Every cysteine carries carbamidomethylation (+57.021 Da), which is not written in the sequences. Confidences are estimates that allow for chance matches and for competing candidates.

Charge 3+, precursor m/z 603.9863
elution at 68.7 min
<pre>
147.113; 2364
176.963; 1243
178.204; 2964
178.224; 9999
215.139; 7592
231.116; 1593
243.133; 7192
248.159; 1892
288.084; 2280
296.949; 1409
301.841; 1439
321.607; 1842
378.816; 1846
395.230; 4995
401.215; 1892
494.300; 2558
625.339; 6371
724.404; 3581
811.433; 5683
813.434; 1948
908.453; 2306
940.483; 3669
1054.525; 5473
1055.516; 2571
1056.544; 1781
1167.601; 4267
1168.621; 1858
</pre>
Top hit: LEASK(+114.04)LNESVMVFTK
Posterior probability: 99%
Mods: a diglycine remnant of ubiquitin on K5 | Formula: C79H132N20O26S | Calculated monoisotopic mass: 1808.9342 Da | Error: +1.6 ppm | Intensity explained: 64% | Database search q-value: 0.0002 | Protein match: E3 ubiquitin-protein ligase RAD18 (RAD18, Q9NS91) | Neutral mass: 1808.937 Da
Interpreted peaks: y1+ +K at 147.11, y2+ +T at 248.16, y3+ +F at 395.23, y4+ +V at 494.30, y5+ +M at 625.34, y6+ +V at 724.40, y7+ +S at 811.43, y8+ +E at 940.48, y9+ +N at 1054.53, y10+ +L at 1167.60, b2+ +LE at 243.13, a2+ at 215.14, internal VM at 231.12, internal ASK(+114.04) at 401.22

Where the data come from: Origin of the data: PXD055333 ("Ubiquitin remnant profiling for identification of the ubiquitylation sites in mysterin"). Sample: Homo sapiens. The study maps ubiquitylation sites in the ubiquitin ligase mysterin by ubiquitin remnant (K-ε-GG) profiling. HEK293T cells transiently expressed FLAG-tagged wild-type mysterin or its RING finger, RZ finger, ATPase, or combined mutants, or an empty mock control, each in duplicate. Sample conditions: strain: HEK293T; material: cells; genotype: mysterin RING finger and RZ finger mutant (H4014N/H4509A) overexpression; extract: K-ε-GG ubiquitin remnant peptide enrichment. For digestion, trypsin was used. The peptide ions were fragmented by HCD; the mass spectrometer was Orbitrap Fusion Lumos.